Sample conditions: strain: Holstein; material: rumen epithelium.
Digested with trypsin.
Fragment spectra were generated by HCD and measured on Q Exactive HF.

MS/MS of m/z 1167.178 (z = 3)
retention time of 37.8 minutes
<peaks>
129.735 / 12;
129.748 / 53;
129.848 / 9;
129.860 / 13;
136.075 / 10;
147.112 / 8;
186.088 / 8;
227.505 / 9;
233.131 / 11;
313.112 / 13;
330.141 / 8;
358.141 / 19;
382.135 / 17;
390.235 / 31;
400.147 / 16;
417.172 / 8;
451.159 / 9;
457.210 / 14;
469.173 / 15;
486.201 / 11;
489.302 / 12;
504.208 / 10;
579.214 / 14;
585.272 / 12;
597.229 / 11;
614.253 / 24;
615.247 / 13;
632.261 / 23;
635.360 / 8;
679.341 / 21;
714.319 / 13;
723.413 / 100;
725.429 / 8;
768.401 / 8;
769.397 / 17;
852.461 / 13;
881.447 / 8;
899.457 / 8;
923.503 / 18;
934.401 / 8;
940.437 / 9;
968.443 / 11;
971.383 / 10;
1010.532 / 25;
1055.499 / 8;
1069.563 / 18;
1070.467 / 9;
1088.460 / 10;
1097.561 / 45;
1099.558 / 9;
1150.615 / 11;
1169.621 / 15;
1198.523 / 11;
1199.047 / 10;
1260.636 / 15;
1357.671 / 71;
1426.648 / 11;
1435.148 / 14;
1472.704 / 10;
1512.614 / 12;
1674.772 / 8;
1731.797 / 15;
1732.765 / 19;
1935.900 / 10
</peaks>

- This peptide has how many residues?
  Its length is 34 residues.

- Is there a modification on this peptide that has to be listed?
  Yes, it is modified: cyclisation to pyroglutamate on the N-terminus and oxidation on M9.

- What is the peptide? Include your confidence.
  [-17.0265]-QGSGSSQPM[+15.9949]EVQEGYGFGSDDPYSSAEPHVSGVK (0.90)

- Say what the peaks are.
  - 136.075: Imm-Y
- 147.112: y1
- 313.112: b4
- 382.135: b5-H2O
- 390.235: y4
- 400.147: b5
- 469.173: b6-H2O
- 489.302: y5
- 597.229: b7-H2O
- 615.247: b7
- 679.341: y13^2
- 723.413: y7
- 852.461: y8
- 923.503: y9
- 968.443: y19^2
- 1010.532: y10
- 1097.561: y11
- 1198.523: y23-NH3^2
- 1260.636: y12
- 1357.671: y13
- 1472.704: y14
- 1674.772: y16
- 1731.797: y17
- 1935.900: y19

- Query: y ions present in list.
  y1, y4, y5, y7, y8, y9, y10, y11, y12, y13, y14, y16, y17 and y19.